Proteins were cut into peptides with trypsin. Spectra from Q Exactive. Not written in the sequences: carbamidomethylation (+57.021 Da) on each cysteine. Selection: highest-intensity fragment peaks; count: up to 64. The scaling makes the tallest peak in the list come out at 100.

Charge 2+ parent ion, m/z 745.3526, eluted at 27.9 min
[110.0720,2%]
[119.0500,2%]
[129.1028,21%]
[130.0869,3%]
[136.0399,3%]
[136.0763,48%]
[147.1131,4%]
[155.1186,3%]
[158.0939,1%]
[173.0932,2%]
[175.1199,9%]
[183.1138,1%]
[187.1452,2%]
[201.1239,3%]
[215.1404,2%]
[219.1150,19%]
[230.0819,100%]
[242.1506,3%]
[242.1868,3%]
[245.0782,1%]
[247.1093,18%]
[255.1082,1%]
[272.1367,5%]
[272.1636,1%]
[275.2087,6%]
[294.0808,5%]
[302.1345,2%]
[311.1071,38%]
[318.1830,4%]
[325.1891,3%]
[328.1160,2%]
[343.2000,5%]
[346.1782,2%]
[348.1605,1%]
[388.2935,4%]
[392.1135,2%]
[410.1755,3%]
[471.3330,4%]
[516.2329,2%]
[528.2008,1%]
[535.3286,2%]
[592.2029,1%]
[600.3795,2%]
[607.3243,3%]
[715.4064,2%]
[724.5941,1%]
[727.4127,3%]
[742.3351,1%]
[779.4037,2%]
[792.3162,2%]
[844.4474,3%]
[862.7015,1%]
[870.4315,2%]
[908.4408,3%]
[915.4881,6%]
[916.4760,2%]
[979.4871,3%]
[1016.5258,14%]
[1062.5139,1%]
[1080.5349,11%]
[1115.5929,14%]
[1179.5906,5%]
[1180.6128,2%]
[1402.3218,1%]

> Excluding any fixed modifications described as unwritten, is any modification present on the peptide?
Yes. What should be reported: oxidation on M2 and oxidation on M9.

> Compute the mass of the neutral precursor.
The neutral mass is 1488.691 Da, from (m/z − 1.00728) × 2.

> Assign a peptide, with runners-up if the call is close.
1. YM[Oxidation]VTAEDEM[Oxidation]LKK | very strong

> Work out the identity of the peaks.
y(1)-H2O 129.1028, y(1)-NH3 130.0869, imm Y 136.0763, y(1) 147.1131, b(2)-CH4SO 247.1093, int(VTA) 272.1636, y(2) 275.2087, int(TAE) 302.1345, b(2) 311.1071, b(3)-CH4SO 346.1782, int(M[Oxidation]VT) 348.1605, y(3) 388.2935, int(DEM[Oxidation]) 392.1135, b(3) 410.1755, y(4)-CH4SO 471.3330, y(4) 535.3286, y(6) 779.4037, y(7)-CH4SO 844.4474, y(7) 908.4408, y(8) 979.4871, y(9)-CH4SO 1016.5258, y(9)-H2O 1062.5139, y(9) 1080.5349, y(10)-CH4SO 1115.5929, y(10) 1179.5906